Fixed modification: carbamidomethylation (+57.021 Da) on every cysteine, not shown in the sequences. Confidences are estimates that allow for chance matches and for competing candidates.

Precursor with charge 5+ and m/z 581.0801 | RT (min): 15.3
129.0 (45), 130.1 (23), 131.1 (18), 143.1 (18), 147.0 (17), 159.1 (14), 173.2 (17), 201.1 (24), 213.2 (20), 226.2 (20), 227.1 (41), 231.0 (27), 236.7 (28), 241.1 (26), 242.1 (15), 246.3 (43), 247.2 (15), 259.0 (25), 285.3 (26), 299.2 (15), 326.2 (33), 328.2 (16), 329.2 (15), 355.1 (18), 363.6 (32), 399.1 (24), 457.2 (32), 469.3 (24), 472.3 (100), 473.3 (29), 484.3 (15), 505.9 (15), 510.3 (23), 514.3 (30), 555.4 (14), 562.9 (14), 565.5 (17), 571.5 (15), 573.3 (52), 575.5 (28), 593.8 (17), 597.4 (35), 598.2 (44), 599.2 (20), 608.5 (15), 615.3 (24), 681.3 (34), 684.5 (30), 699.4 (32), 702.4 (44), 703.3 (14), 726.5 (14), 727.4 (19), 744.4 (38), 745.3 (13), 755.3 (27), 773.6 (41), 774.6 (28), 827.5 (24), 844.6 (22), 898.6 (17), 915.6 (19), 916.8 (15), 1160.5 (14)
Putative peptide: KAEGAGTEEEGTPKENETQAAAETPEVK
Probability: 99%
Modifications: none
Precursor error: +4.1 ppm
Bonds covered: 12 of 27
Protein match: Brain abundant membrane attached signal protein 1 (BASP1, A0A8D0PSH7)
Annotation: y1-H2O = 129.0, y4 2+ = 236.7, y2 = 246.3, b5 = 457.2, y4 = 472.3, y4 iso1 = 473.3, b15 3+ = 505.9, b6 = 514.3, y5-H2O = 555.4, y5 = 573.3, b7 = 615.3, y6 = 702.4, y6 iso1 = 703.3, b8-H2O = 726.5, b8-NH3 = 727.4, b8 = 744.4, b8 iso1 = 745.3, y7 = 773.6, y9 = 915.6, b12 = 1160.5

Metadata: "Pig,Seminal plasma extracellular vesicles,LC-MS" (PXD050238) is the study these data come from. Sample origin: Sus scrofa domesticus. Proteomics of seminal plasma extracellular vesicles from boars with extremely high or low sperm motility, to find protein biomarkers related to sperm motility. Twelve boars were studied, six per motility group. Recorded for this sample: strain: Yorkshire; material: seminal plasma extracellular vesicles; extract: ultracentrifugation-isolated vesicles, urea lysis, FASP trypsin digest. Digest: trypsin. Precursors were fragmented using HCD; instrument: Orbitrap Fusion. Expect fragment mass errors of up to 0.5 m/z.